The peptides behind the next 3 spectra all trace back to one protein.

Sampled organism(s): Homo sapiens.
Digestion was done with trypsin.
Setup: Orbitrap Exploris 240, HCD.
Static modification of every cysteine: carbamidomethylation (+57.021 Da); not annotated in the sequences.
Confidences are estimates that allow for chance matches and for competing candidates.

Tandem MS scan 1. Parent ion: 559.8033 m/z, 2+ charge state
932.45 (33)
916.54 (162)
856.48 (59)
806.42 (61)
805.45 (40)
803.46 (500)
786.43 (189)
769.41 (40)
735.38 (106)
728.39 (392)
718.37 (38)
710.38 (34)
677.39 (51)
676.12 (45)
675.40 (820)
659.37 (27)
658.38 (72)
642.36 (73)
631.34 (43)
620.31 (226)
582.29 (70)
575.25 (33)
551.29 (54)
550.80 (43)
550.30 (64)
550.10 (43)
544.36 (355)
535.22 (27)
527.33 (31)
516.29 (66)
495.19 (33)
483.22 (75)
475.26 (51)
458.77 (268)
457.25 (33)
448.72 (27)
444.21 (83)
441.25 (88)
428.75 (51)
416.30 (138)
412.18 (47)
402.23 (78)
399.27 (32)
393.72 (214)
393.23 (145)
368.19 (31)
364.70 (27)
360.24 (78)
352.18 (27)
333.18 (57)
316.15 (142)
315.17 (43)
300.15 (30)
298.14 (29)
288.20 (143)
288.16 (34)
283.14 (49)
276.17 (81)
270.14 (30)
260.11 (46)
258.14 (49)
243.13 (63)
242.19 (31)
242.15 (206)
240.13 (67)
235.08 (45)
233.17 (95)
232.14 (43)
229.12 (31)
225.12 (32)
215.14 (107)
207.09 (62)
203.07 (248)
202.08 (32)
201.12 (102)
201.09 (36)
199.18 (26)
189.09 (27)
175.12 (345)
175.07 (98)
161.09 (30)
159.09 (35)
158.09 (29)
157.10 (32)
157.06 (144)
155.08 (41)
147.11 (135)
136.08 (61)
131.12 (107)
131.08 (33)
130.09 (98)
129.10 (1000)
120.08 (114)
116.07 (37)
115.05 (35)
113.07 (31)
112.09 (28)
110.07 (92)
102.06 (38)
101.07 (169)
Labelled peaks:
  101.07 immonium Q
  112.09 immonium R-NH3
  158.09 y1-NH3
  175.07 a2
  175.12 y1
  201.12 internal DL-CO
  203.07 b2
  229.12 internal DL
  242.15 internal LQ
  242.19 internal KI
  260.11 internal QM
  288.16 a3
  288.20 y2
  298.14 b3-H2O
  316.15 b3
  393.72 y6-NH3++
  399.27 y3-NH3
  402.23 y6++
  416.30 y3
  444.21 b4
  458.77 y7++
  516.29 y8++
  527.33 y4-NH3
  544.36 y4
  550.80 precursor-H2O++
  551.29 precursor-NH3++
  575.25 b5
  658.38 y5-NH3
  675.40 y5
  786.43 y6-NH3
  803.46 y6
  916.54 y7
Shortlist:
1. SDLQMQKIR	99%

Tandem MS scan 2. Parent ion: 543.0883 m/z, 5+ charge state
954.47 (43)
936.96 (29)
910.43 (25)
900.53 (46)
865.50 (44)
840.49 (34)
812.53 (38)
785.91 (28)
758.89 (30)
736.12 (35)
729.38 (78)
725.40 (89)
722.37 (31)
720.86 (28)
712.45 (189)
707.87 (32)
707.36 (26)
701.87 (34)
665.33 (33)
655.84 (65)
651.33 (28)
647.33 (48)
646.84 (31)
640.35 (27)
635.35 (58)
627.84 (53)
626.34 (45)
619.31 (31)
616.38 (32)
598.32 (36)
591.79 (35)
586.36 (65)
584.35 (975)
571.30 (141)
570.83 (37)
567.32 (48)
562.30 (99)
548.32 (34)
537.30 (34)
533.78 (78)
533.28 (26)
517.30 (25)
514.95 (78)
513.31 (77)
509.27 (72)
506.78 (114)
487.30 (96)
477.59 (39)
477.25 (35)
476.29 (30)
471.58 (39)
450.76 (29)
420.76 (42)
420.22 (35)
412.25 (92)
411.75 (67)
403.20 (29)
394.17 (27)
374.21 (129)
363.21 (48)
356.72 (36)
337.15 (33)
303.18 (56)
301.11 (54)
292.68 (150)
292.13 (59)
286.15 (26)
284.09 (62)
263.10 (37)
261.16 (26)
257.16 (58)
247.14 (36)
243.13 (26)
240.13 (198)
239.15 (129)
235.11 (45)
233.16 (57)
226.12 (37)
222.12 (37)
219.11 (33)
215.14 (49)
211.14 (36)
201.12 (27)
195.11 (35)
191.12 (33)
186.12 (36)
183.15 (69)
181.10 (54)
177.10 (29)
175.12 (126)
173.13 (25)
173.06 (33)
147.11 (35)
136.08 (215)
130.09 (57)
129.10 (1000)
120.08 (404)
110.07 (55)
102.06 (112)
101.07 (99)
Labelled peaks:
  101.07 immonium Q
  102.06 immonium E
  120.08 immonium F
  136.08 immonium Y
  173.06 internal GD
  175.12 y1
  183.15 internal PL-CO
  186.12 internal KG
  211.14 internal PL
  215.14 internal LE-CO
  233.16 internal FL-CO
  235.11 internal FS
  243.13 internal LE
  257.16 internal QK
  261.16 internal FL
  263.10 internal DF
  286.15 y2-NH3
  292.13 internal YQ
  292.68 y5++
  301.11 internal GDQ
  303.18 y2
  356.72 y6++
  374.21 y3
  403.20 b3-NH3
  412.25 y7-NH3++
  420.22 b3
  420.76 y7++
  487.30 y4
  506.78 y9++
  548.32 b4
  562.30 y10-H2O++
  567.32 y5-NH3
  571.30 y10++
  584.35 y5
  627.84 y11++
  647.33 b11-NH3++
  655.84 b11++
  712.45 y6
  720.86 b12-NH3++
  729.38 b12++
  758.89 y13++
  785.91 b13++
  954.47 b8
Shortlist:
1. KYQKGFSDKLDFLEGDQKPLAQR	95%

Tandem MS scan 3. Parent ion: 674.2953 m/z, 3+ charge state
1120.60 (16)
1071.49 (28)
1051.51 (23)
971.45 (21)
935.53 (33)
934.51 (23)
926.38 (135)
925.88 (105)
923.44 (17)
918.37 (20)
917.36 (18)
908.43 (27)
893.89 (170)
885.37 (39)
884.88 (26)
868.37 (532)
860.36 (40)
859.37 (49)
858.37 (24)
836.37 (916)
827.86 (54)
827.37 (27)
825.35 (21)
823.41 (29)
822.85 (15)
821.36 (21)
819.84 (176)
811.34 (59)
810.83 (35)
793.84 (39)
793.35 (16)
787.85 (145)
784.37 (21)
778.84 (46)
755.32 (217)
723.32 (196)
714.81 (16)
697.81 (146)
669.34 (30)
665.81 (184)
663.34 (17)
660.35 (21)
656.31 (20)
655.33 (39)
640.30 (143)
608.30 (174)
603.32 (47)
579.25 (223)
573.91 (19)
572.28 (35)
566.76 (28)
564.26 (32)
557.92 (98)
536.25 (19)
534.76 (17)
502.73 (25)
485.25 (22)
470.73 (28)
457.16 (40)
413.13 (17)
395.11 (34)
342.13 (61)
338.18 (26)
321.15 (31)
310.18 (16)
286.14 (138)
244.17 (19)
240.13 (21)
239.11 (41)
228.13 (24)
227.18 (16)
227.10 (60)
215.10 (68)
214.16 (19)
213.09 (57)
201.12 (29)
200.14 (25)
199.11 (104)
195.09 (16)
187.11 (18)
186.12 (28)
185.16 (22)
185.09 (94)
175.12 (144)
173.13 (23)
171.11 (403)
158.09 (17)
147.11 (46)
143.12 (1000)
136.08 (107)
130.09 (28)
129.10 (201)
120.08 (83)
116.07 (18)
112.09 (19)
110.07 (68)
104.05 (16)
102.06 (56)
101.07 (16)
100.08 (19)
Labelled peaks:
  101.07 immonium Q
  102.06 immonium E
  104.05 immonium M
  112.09 immonium R-NH3
  120.08 immonium F
  136.08 immonium Y
  143.12 a2
  158.09 y1-NH3
  171.11 b2
  175.12 y1
  185.09 internal DP-CO
  187.11 internal VD-CO
  199.11 internal PE-CO
  213.09 internal DP
  215.10 internal VD
  227.10 internal PE
  286.14 b3
  321.15 y2-NH3
  338.18 y2
  342.13 internal DPE
  457.16 internal DPED
  470.73 y7-CH4SO++
  485.25 y3
  502.73 y7++
  534.76 y8-CH4SO++
  566.76 y8++
  572.28 y4
  579.25 y13+++
  608.30 y9-CH4SO++
  640.30 y9++
  665.81 y10-CH4SO++
  697.81 y10++
  723.32 y11-CH4SO++
  755.32 y11++
  787.85 y12-CH4SO++
  810.83 y12-H2O++
  811.34 y12-NH3++
  819.84 y12++
  836.37 y13-CH4SO++
  859.37 y13-H2O++
  868.37 y13++
  893.89 y14-CH4SO++
  917.36 y14-NH3++
  925.88 y14++
  926.38 y14++ M+1
Shortlist:
1. AVDPEDDFQREM(+15.99)SFYR	99%

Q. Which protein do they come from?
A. Probable rRNA-processing protein EBP2 (EBNA1BP2, Q99848).

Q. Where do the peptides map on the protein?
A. AVDPEDDFQREMSFYR (95-110), SDLQMQKIR (143-151), KYQKGFSDKLDFLEGDQKPLAQR (201-223).

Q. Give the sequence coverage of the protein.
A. The peptides include 48 of the 306 residues of the protein (16%).